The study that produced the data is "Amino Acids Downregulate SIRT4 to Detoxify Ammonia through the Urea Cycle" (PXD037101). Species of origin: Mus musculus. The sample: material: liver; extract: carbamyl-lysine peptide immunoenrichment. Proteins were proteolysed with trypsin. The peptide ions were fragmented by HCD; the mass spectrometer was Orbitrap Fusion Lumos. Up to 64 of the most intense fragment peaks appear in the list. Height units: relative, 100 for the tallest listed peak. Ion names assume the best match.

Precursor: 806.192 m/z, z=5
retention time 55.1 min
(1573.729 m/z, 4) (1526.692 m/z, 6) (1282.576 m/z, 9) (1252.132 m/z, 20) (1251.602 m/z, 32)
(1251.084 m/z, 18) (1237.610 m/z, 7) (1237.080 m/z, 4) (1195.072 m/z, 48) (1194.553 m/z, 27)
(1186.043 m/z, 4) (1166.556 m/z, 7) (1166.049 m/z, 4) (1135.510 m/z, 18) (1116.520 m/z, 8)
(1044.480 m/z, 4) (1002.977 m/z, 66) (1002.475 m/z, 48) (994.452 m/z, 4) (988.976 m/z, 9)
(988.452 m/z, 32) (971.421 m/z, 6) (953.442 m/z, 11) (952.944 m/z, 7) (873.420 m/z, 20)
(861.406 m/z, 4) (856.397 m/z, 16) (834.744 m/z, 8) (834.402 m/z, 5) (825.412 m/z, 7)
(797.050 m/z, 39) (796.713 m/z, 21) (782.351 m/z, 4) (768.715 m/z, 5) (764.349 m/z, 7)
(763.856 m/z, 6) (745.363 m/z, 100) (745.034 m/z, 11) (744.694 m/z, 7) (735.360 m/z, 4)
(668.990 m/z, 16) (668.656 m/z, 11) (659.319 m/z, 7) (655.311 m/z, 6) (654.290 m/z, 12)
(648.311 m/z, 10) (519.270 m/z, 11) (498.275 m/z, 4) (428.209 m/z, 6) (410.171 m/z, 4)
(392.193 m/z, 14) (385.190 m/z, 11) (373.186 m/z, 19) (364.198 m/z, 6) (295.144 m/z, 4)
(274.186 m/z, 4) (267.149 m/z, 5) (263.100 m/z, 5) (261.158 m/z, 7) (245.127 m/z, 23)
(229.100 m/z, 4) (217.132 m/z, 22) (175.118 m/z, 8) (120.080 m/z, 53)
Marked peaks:
m/z 175.12: y1+
m/z 274.19: y2+
m/z 519.27: y4+
m/z 648.31: y5+
m/z 745.36: y6+
m/z 373.19: y6++
m/z 873.42: y7+
m/z 988.45: y8+
m/z 1135.51: y9+
m/z 1282.58: y10+
m/z 1526.69: y12+
m/z 763.86: y12++
m/z 261.16: b2+
m/z 1044.48: b10+
m/z 1573.73: b15+
m/z 952.94: b18++
m/z 1002.48: b19++
m/z 668.66: b19+++
m/z 1116.52: b21++
m/z 744.69: b21+++
m/z 1166.05: b22++
m/z 1194.55: b23++
m/z 796.71: b23+++
m/z 1251.08: b24++
m/z 834.40: b24+++
m/z 856.40: y7-NH3+
m/z 428.21: y7-H2O++
m/z 971.42: y8-NH3+
m/z 825.41: b8-H2O+
m/z 1186.04: b23-NH3++
m/z 217.13: int. PF-CO
m/z 229.10: int. PM
m/z 245.13: int. PF
m/z 263.10: int. FD
m/z 267.15: int. FF-CO
m/z 295.14: int. FF
m/z 385.19: int. GVPM
m/z 392.19: int. PFF
m/z 410.17: int. FFD
m/z 498.28: int. PMVGI
m/z 654.29: int. PFFFD
m/z 782.35: int. PFFFDQ
m/z 120.08: Imm-F
m/z 668.99: b19+++ 13C
m/z 745.03: b21+++ 13C
m/z 797.05: b23+++ 13C
m/z 953.44: b18++ 13C
m/z 1002.98: b19++ 13C
m/z 1166.56: b22++ 13C
Putative peptide: LFVTHGGMNSVMEAVHHGVPMVGIPFFFDQPENMVR (secure, 99%)
Chemical formula: C182H272N48O48S4
Intensity explained: 82%
Observed mass: 4025.924 Da
Residues whose order the peaks leave open: L1-F2, V3-S10, V11-V15, H16-G18, P20-M21, P25-F26, N33-M34